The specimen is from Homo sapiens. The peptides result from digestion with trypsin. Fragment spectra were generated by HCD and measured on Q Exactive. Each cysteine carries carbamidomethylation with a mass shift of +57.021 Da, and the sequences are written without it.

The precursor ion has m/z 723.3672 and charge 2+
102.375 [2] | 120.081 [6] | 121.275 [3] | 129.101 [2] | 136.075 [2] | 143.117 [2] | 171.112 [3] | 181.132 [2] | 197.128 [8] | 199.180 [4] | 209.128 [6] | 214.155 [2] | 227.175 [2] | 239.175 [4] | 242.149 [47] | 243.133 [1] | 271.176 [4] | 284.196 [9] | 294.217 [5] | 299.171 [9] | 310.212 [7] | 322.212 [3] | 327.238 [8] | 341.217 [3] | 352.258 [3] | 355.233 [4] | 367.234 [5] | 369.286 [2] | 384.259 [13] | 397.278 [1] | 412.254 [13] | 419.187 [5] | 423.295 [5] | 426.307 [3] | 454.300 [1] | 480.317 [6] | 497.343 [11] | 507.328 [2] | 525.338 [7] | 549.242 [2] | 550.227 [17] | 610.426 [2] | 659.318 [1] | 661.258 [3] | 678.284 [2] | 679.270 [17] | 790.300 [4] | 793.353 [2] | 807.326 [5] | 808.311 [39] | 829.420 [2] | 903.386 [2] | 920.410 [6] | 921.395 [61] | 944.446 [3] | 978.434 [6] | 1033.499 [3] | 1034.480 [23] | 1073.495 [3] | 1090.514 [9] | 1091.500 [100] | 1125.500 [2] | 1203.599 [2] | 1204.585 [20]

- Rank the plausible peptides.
  AGLLGLLEEMRDE
Estimated confidence: 0.99
Could also be: none close

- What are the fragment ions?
  y9+ at 1091.500 | y7+ at 921.395 | b3+ at 242.149 | y6+ at 808.311 | y8+ at 1034.480 | y10+ at 1204.585 | y5+ at 679.270 | y4+ at 550.227 | b5+ at 412.254 | a5+ at 384.259 | a6+ at 497.343 | int. GLL at 284.196 | a4+ at 327.238 | b6+ at 525.338 | y3+ at 419.187 | y6-H2O+ at 790.300 | int. LL-CO at 199.180 | b4+ at 355.233 | y9-H2O+ at 1073.495 | y5-H2O+ at 661.258 | int. GL at 171.112 | int. GLLG at 341.217 | int. LL at 227.175 | a3+ at 214.155 | y7-H2O+ at 903.386 | int. GL-CO at 143.117 | b6-H2O+ at 507.328 | int. LLGL at 397.278 | int. LE at 243.133

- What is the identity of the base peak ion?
  m/z 1091.500, ion y9+, the last 9 residues (GLLEEMRDE), charge 1+.

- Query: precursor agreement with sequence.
  The theoretical value, m/z 723.3689, yields a relative error of -2.3 ppm.

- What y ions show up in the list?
  y3, y4, y5, y6, y7, y8, y9 and y10.